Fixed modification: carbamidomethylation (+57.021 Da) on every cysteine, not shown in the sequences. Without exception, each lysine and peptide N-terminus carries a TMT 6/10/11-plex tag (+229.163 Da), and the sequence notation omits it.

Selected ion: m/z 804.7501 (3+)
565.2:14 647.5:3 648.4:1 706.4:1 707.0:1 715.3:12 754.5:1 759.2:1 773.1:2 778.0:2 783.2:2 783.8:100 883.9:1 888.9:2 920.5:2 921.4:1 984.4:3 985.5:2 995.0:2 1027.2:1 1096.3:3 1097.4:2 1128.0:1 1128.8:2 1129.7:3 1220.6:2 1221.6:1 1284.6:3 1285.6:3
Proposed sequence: M[Oxidation]METMDQGDVIIRPSSK
Conf.: about even
Next best: MM[Oxidation]ETMDQGDVIIRPSSK (less likely); MMETM[Oxidation]DQGDVIIRPSSK (less likely)
The peaks do not settle the modification site.
Protein match: Transcription elongation factor SPT6 (SUPT6H, Q7KZ85)
Protein's organism: Homo sapiens
Precursor neutral mass: 2411.228 Da
Ions assigned, taking the likeliest candidate:
mz,ion
647.5,y4
1128.8,y8
565.2,y8++
715.3,y11++
984.4,b6
1284.6,b9
648.4,y4 isotope
985.5,b6 isotope
1285.6,b9 isotope

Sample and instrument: The sample analysed here came from Homo sapiens. The sample: run type: fraction series; strain: Jurkat; material: cells; health: T-cell acute lymphoblastic leukemia cell line; time: 4 hours; tmt channels: vehicle (DMSO) x3, ALV1 1 µM, ALV2 1 µM; fraction: 12. Digestion enzyme: trypsin. Fragment spectra were generated by CID and measured on Orbitrap Fusion Lumos. Fragment tolerance: 0.5 m/z.